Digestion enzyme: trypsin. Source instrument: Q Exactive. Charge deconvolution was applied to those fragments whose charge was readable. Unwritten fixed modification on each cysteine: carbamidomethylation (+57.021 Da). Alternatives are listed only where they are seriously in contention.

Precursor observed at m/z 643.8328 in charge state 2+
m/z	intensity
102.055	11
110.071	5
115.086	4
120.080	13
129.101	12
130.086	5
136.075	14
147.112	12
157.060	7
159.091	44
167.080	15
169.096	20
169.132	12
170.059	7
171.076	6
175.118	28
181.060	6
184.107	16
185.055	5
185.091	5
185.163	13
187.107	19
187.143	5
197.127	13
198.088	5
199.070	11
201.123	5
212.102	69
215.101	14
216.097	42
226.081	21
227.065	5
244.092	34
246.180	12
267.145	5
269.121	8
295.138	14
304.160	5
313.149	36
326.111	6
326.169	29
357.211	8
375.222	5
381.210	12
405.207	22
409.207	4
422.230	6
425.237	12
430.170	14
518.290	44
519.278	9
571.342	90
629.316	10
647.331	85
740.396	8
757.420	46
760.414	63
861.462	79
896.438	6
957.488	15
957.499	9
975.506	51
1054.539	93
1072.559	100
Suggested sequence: VDPNTLELTER (almost certain, 99%)
Elemental formula: C54H91N15O21 | Calculated mass: 1285.6514 Da | Intensity explained: 58% | Bonds covered: 9 of 10 | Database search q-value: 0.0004 | Precursor neutral mass: 1285.651 Da | Order not shown by the fragments: V1-D2
Peaks accounted for: 102.055 [imm(E)]; 175.118 [y1]; 184.107 [internal-PN-CO]; 187.107 [a2]; 198.088 [internal-NT-H2O]; 212.102 [internal-PN]; 215.101 [b2]; 216.097 [internal-NT]; 295.138 [internal-PNT-H2O]; 304.160 [y2]; 313.149 [internal-PNT]; 405.207 [y3]; 422.230 [y7-H2O²⁺]; 518.290 [y4]; 629.316 [y5-H2O]; 647.331 [y5]; 760.414 [y6]; 861.462 [y7]; 957.499 [y8-H2O]; 975.506 [y8]; 1054.539 [y9-H2O]; 1072.559 [y9]